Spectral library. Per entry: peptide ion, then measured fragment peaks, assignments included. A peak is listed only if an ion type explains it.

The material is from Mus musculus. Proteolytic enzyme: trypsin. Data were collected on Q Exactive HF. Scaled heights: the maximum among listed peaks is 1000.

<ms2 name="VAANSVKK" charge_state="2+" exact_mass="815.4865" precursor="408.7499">
<peak_mz>130.086 143.118 147.113 171.113 242.149 255.108 273.119 275.208 425.215 461.308 575.350 646.389 717.425</peak_mz>
<rel_int>216 447 305 1000 91 82 65 220 90 97 138 739 821</rel_int>
<assignment>"y1-NH3" "a2" "y1" "b2" "b3" "int(ANS-H2O)" "int(ANS)" "y2" "b5-H2O" "y4" "y5" "y6" "y7"</assignment>
</ms2>
Estimated confidence: almost certain

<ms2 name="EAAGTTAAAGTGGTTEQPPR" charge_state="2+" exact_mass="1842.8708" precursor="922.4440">
<peak_mz>352.196 369.223 412.182 497.280 584.268 942.459 1043.510 1100.533 1171.566 1242.607 1313.633 1314.641 1414.684</peak_mz>
<rel_int>241 585 205 355 180 642 308 902 1000 856 312 388 317</rel_int>
<assignment>"y3-NH3" "y3" "b5-H2O" "y4" "b7-H2O" "y9" "y10" "y11" "y12" "y13" "y14" "y14 iso1" "y15"</assignment>
</ms2>
Estimated confidence: almost certain

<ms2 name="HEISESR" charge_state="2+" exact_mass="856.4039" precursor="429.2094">
<peak_mz>158.092 175.119 239.114 245.124 249.098 262.151 267.109 362.181 478.225 591.310 702.343 720.353</peak_mz>
<rel_int>92 247 296 84 232 516 536 119 228 941 169 1000</rel_int>
<assignment>"y1-NH3" "y1" "a2" "y2-NH3" "b2-H2O" "y2" "b2" "b3-H2O" "y4" "y5" "y6-H2O" "y6"</assignment>
</ms2>
Estimated confidence: almost certain